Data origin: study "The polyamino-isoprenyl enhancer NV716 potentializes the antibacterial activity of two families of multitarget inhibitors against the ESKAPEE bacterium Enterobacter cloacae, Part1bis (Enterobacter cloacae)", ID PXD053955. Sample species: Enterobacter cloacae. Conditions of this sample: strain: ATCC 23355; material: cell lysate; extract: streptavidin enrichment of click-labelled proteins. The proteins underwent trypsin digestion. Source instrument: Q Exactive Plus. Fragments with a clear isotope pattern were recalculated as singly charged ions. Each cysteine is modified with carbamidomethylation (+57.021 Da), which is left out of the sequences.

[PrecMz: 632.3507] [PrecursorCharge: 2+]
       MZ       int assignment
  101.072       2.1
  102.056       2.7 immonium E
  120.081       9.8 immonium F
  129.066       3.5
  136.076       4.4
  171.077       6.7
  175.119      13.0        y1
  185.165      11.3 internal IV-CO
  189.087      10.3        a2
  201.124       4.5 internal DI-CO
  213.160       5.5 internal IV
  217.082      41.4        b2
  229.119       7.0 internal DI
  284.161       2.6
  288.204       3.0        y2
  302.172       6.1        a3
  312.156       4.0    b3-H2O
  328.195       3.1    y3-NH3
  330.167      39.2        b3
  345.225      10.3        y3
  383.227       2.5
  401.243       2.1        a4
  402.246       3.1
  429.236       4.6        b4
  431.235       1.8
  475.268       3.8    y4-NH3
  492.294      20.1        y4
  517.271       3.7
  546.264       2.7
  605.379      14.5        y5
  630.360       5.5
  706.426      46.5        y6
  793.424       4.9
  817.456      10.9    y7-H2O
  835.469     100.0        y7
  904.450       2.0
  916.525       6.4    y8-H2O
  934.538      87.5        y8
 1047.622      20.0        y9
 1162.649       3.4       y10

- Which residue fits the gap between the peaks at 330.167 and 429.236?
  The gap amounts to 99.069; the matching residue is valine (V) at residue mass 99.068.

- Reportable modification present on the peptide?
  No reportable modification.

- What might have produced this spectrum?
  TDIVETLFGIR - 0.99

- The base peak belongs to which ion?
  m/z 835.469: y7, the last 7 residues (ETLFGIR), charge 1+.

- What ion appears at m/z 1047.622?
  Identity of m/z 1047.622: y9 - the last 9 residues (IVETLFGIR), charge 1+.

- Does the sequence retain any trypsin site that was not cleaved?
  Missed cleavages: none.